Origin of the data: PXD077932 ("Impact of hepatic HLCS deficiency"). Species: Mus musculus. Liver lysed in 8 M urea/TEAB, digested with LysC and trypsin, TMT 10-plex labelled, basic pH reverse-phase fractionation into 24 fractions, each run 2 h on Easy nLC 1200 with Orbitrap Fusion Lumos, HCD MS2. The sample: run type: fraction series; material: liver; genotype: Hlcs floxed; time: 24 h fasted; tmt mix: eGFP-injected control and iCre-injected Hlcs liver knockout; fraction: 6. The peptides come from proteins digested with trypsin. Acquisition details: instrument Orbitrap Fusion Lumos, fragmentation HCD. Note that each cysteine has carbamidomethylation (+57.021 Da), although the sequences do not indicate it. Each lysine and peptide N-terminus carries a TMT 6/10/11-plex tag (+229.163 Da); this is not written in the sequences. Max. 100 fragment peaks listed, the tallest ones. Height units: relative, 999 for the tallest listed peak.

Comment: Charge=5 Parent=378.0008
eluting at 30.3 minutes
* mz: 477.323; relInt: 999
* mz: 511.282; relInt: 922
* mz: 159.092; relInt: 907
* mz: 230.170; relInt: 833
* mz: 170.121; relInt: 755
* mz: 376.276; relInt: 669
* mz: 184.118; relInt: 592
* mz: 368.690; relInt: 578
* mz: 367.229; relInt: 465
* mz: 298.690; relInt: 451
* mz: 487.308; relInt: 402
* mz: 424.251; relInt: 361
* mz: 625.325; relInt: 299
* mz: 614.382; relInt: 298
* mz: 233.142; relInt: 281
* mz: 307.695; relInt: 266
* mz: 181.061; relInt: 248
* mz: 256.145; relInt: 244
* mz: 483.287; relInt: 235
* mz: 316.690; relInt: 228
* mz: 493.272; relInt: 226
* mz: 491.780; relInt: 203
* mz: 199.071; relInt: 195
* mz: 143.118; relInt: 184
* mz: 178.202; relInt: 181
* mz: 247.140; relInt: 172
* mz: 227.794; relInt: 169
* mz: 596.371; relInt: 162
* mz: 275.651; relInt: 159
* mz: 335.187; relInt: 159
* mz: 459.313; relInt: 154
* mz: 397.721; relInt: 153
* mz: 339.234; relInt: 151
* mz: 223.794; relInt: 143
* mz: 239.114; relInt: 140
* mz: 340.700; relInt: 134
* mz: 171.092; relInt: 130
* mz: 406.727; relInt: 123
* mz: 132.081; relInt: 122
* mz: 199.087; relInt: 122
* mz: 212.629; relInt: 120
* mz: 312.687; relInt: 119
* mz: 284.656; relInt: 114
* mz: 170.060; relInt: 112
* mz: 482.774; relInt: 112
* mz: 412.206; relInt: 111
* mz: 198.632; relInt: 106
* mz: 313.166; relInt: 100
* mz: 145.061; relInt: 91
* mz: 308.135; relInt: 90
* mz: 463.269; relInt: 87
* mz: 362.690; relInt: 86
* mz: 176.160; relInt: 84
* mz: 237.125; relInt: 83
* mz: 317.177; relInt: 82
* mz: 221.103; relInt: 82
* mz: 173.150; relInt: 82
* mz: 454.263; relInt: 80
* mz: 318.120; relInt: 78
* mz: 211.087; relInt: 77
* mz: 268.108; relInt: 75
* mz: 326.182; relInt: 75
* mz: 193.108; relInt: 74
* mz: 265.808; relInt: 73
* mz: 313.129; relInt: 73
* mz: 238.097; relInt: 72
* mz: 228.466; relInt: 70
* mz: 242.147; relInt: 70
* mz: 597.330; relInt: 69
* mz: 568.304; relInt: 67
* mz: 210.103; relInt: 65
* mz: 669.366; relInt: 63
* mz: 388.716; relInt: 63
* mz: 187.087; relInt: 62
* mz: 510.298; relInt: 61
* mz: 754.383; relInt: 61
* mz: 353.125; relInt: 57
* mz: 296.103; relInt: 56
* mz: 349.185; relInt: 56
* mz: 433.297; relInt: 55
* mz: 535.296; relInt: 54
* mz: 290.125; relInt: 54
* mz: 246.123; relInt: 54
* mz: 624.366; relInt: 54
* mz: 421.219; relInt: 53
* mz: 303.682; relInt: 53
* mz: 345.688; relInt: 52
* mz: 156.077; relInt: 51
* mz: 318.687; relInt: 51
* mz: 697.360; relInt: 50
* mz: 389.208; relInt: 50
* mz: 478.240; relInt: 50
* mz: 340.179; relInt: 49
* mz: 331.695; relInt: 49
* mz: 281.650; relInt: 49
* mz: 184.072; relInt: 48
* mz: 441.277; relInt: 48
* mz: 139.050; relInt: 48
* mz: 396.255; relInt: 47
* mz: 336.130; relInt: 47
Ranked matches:
  HGSWGSGLNM(+15.99)HTK (confident)
Modifications: oxidation on M10
Molecular formula: C76[13C]8H130N22[15N]2O23S
Precursor error: +0.3 ppm
Intensity explained: 55%
Backbone bonds with an ion: 8 of 12
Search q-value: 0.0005
Protein: S-methylmethionine--homocysteine S-methyltransferase BHMT2 (Bhmt2, Q91WS4)
Species: Mus musculus
Order taken from the database: S6-M10
Fragment ions:
477.323	y2
511.282	b3
159.092	imm. W
230.170	intact tag
376.276	y1
184.118	b1 2+
368.690	b5-H2O 2+
367.229	b1
298.690	y3-H2O 2+
424.251	b2
614.382	y3
307.695	y3 2+
256.145	b3 2+
483.287	a3
493.272	b3-H2O
247.140	b3-H2O 2+
596.371	y3-H2O
459.313	y2-H2O
339.234	a1
239.114	int. HT
212.629	b2 2+
412.206	b6-H2O 2+
145.061	int. GS
221.103	int. HT-H2O
669.366	a4
754.383	b5
349.185	b4 2+
697.360	b4
340.179	b4-H2O 2+
396.255	a2